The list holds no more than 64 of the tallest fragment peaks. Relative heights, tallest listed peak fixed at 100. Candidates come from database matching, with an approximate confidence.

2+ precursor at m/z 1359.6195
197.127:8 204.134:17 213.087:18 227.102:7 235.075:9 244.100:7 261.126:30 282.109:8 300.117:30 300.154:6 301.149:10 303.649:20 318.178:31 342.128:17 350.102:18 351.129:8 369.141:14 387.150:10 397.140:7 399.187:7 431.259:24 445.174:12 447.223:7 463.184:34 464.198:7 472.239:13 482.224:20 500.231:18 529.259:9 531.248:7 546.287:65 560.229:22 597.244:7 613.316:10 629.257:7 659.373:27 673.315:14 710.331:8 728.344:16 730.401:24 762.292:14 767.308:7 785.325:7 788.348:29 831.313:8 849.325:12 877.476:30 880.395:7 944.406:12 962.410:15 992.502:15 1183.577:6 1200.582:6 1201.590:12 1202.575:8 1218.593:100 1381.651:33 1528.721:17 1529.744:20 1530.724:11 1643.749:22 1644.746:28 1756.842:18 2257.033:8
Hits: {"LM[Oxidation]SDPDSSIIDFYPEDFAIDLNGK": "99%"}
Formula: C121H180N26O43S; Calculated mass: 2717.2418 Da; Error: -6.4 ppm; Bonds covered: 18 of 23; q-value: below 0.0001; Protein match: 5'-3' exoribonuclease 2 (XRN2, Q9H0D6); Position in protein: 617-640; Order not shown by the fragments: L1-M2, S3-D4, D6-S7, P14-E15, G23-K24
Peak assignments: b2-CH4SO 197.127; y2 204.134; internal DP 213.087; internal PE 227.102; internal M[Oxidation]S 235.075; b2 261.126; internal SDP-H2O 282.109; internal SDP 300.117; internal AID 300.154; y3-NH3 301.149; y3 318.178; internal PED 342.128; internal M[Oxidation]SD 350.102; internal PDSS 387.150; b4-CH4SO 399.187; y4 431.259; b4-H2O 445.174; internal DFAI 447.223; b4 463.184; internal PDSSI 500.231; y5-NH3 529.259; y5 546.287; b5 560.229; internal PDSSII 613.316; y6 659.373; internal PEDFAI 673.315; y7 730.401; b7 762.292; b8-CH4SO 785.325; b8-H2O 831.313; b8 849.325; y8 877.476; b9-H2O 944.406; b9 962.410; y9 992.502; y11-H2O 1200.582; y11 1218.593; y12 1381.651; y13 1528.721; y14 1643.749; y14 M+1 1644.746; y15 1756.842

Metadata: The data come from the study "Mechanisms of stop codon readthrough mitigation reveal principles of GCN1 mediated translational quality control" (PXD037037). Species listed for the study: Caenorhabditis elegans and Homo sapiens. enzyme=trypsin. Instrument and fragmentation method: Q Exactive HF, HCD.